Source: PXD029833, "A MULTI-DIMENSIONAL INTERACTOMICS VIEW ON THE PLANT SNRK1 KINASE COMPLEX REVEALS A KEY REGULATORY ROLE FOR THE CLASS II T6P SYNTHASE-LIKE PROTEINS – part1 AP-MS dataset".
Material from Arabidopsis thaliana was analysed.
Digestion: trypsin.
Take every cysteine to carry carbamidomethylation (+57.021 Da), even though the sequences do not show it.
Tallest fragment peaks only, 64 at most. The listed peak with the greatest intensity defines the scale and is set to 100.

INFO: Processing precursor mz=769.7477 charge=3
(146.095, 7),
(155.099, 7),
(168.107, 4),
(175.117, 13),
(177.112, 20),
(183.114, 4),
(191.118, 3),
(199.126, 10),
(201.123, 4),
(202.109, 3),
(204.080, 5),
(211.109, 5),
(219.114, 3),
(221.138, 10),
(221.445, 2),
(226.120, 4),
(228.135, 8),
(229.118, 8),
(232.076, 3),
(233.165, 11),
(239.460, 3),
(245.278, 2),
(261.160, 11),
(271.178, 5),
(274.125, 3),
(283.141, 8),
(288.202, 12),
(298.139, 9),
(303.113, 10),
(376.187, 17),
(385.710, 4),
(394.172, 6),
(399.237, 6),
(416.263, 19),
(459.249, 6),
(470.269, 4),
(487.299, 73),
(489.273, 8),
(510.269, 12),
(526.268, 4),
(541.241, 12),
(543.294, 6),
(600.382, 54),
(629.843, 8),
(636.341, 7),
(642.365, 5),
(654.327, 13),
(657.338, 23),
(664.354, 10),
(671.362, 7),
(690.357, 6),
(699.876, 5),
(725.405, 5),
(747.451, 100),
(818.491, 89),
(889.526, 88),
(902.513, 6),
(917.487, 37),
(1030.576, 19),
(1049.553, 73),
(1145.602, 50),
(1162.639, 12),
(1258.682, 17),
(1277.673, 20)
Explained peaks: 175.117 y1 +R | 288.202 y2 +L | 416.263 y3 +Q | 487.299 y4 +A | 600.382 y5 +L | 747.451 y6 +F | 818.491 y7 +A | 889.526 y8 +A | 1049.553 y9 +C | 1162.639 y10 +L | 1277.673 y11 +D | 228.135 b2 +VQ | 510.269 b5 +GPQ | 657.338 b6 +F | 917.487 b8 +LF | 1030.576 b9 +L | 1145.602 b10 +D | 1258.682 b11 +L | 271.178 y2-NH3 | 399.237 y3-NH3 | 470.269 y4-NH3 | 211.109 b2-NH3 | 191.118 AF-CO internal | 201.123 LD-CO internal | 204.080 CA-CO internal | 219.114 AF internal | 226.120 PQ internal | 229.118 LD internal | 232.076 CA internal | 233.165 FL-CO internal | 261.160 FL internal | 283.141 QGP internal | 303.113 CAA internal | 376.187 FLD internal | 489.273 LFLD internal
Candidate peptides:
1. VQGPQFLFLDLCAAFLAQLR 99%
PTMs: only the fixed ones
Error: -1.4 ppm
Share of listed intensity explained: 81%
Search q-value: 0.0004
Observed mass: 2306.221 Da